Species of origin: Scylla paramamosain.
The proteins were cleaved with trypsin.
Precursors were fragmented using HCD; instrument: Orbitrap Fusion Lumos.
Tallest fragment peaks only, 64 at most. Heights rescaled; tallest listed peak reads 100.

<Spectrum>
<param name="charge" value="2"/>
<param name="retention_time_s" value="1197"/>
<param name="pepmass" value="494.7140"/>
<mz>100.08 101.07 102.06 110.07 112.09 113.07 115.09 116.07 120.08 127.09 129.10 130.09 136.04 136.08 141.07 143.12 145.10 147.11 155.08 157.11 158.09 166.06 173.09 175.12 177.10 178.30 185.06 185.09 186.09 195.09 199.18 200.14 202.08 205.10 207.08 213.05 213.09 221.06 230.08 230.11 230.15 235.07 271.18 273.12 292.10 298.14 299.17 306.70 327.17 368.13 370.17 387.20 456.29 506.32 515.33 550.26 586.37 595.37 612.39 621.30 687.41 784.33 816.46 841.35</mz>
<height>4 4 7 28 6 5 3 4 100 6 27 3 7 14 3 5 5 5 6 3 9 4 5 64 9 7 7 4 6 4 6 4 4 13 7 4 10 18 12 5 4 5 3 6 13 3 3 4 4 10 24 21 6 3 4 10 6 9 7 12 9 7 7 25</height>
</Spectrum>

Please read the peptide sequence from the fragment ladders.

The neutral mass calculated from the precursor m/z 494.7140 and charge 2+ is 987.413 Da.

With water plus a proton (19.018) as the starting point, the y ladder from the C-terminus reads:
y1 175.12: +156.10 = R
y3 387.20: +212.08 = tentatively D + P, order unknown
y4 550.26: +163.06 = Y
y5 621.30: +71.04 = A
y6 784.33: +163.03 = M(+31.99)
y7 841.35: +57.02 = G
From the end of the y ladder to the whole peptide (MH+): 147.07 = F

b-ion series, N-terminus onward, starting at 1.007 (a proton):
b2 205.10: +204.09 = tentatively F + G, order unknown
b3 368.13: +163.03 = M(+31.99)

From these steps alone: FGM[Dioxidation]AY<gap 212.08>R.

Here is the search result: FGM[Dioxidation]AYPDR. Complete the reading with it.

- PD: calculated 212.080, observed 212.08
Peptide mass: 987.412 Da (calculated).

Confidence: 0.90
Explained peaks: 112.09 -> imm. R-NH3 | 120.08 -> imm. F | 136.08 -> imm. Y | 157.11 -> y1-H2O | 158.09 -> y1-NH3 | 175.12 -> y1 | 177.10 -> a2 | 185.09 -> int. PD-CO | 205.10 -> b2 | 207.08 -> int. M[Dioxidation]A-CO | 213.09 -> int. PD | 221.06 -> int. GM[Dioxidation] | 235.07 -> int. M[Dioxidation]A | 273.12 -> y2-NH3 | 292.10 -> int. GM[Dioxidation]A | 368.13 -> b3 | 370.17 -> y3-NH3 | 387.20 -> y3 | 550.26 -> y4 | 621.30 -> y5 | 784.33 -> y6 | 841.35 -> y7